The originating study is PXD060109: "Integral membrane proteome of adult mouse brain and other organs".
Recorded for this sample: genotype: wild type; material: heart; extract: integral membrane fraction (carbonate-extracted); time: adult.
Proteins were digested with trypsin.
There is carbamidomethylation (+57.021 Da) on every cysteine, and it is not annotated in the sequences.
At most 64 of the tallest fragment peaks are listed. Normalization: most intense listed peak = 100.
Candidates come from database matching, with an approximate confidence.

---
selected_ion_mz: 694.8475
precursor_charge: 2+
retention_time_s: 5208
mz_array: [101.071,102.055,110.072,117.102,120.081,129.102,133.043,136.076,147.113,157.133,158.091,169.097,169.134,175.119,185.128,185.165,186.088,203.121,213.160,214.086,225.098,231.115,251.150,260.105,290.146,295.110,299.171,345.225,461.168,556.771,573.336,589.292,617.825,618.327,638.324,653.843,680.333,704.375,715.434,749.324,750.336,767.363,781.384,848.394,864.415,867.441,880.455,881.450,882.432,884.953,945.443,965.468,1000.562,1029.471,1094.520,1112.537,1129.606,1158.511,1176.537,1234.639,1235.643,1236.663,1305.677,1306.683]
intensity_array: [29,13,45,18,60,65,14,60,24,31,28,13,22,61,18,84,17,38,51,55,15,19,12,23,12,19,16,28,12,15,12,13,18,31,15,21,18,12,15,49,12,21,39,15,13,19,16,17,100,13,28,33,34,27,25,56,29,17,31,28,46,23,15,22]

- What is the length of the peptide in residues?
  It contains 11 residues.

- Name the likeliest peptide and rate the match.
    IVFM(ox)TTNYIDR (secure, 99%)

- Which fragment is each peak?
  120.081,immonium F
136.076,immonium Y
158.091,y1-NH3
175.119,y1
185.165,a2
213.160,b2
290.146,y2
680.333,y5
781.384,y6
864.415,y7-H2O
882.432,y7
965.468,y8-CH4SO
1029.471,y8
1112.537,y9-CH4SO
1176.537,y9

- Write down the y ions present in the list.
  y1, y2, y5, y6, y7, y8 and y9.

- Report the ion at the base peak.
  The identity of the m/z 882.432 peak is y7: the last 7 residues (TTNYIDR), charge 1+.